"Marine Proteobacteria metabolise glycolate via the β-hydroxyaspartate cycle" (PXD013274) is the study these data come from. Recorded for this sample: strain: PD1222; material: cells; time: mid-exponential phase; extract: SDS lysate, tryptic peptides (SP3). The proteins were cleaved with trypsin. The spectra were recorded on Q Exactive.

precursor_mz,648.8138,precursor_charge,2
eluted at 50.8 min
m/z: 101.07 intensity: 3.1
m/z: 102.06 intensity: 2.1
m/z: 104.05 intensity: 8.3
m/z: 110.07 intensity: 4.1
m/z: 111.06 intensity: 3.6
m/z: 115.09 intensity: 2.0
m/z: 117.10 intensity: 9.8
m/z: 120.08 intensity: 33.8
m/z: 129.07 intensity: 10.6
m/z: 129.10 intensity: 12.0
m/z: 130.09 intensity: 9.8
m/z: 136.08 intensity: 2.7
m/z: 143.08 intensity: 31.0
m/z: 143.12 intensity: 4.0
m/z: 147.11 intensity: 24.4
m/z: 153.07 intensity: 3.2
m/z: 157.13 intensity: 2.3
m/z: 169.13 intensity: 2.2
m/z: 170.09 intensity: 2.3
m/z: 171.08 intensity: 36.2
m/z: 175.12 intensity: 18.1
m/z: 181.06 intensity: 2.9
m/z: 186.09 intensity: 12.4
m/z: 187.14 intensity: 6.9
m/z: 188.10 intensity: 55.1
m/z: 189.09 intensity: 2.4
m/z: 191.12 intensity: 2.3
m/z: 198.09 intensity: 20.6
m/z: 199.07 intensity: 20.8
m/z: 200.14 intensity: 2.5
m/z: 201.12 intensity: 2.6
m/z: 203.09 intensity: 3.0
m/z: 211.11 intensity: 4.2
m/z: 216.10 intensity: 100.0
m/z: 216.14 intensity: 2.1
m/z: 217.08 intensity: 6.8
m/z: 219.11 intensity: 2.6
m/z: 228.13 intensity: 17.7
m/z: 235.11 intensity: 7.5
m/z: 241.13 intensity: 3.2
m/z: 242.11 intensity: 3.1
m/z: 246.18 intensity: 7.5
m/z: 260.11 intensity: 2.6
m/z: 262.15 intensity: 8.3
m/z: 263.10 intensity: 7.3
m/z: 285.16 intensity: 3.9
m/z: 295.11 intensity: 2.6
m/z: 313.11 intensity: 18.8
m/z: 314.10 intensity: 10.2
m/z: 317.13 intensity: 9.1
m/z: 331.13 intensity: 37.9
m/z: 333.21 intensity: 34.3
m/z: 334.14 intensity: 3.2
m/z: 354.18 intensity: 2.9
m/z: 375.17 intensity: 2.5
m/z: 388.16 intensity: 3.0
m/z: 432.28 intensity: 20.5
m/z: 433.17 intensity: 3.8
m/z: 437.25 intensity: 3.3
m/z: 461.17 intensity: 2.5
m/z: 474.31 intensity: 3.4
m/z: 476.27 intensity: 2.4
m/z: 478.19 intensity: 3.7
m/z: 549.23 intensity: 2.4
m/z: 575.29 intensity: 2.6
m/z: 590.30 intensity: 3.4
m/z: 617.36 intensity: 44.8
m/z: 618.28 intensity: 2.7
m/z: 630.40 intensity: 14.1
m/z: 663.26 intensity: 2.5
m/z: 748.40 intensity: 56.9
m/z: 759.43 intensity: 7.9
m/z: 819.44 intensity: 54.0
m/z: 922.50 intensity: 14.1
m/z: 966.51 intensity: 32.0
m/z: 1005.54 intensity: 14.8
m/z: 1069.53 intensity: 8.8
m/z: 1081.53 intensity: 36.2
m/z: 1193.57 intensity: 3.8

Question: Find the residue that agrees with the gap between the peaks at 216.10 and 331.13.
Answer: A residue mass of 115.03, that of aspartate (D), matches the observed gap of 115.03.

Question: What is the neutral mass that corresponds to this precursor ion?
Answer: The value is 1295.613 Da, the product of (m/z − 1.00728) and 2.

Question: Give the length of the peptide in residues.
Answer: It has 12 residues.

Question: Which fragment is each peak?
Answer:
m/z 101.07: immonium Q
m/z 104.05: immonium M
m/z 120.08: immonium F
m/z 129.10: y1-18
m/z 130.09: y1-17
m/z 147.11: y1
m/z 186.09: GQ internal
m/z 188.10: a2
m/z 189.09: TD-28 internal
m/z 191.12: FA-28 internal
m/z 198.09: b2-18
m/z 199.07: b2-17
m/z 200.14: QV-28 internal
m/z 203.09: AM internal
m/z 216.10: b2
m/z 217.08: TD internal
m/z 219.11: FA internal
m/z 228.13: QV internal
m/z 235.11: DF-28 internal
m/z 246.18: y2
m/z 260.11: AMG internal
m/z 263.10: DF internal
m/z 285.16: GQV internal
m/z 313.11: b3-18
m/z 314.10: b3-17
m/z 317.13: MGQ internal
m/z 331.13: b3
m/z 333.21: y3
m/z 334.14: DFA internal
m/z 432.28: y4
m/z 461.17: b4-17
m/z 478.19: b4
m/z 549.23: b5
m/z 617.36: y6
m/z 748.40: y7
m/z 819.44: y8
m/z 966.51: y9
m/z 1081.53: y10

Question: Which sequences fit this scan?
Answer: NTDFAMGQVSVK
Estimated confidence: 99%
Also possible: none

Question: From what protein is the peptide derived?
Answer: Acetyl-coenzyme A synthetase (acsA, A1BAR9), residues 58 to 69.

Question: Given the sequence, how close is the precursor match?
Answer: Compared with the calculated m/z (648.8163), the error amounts to -3.8 ppm.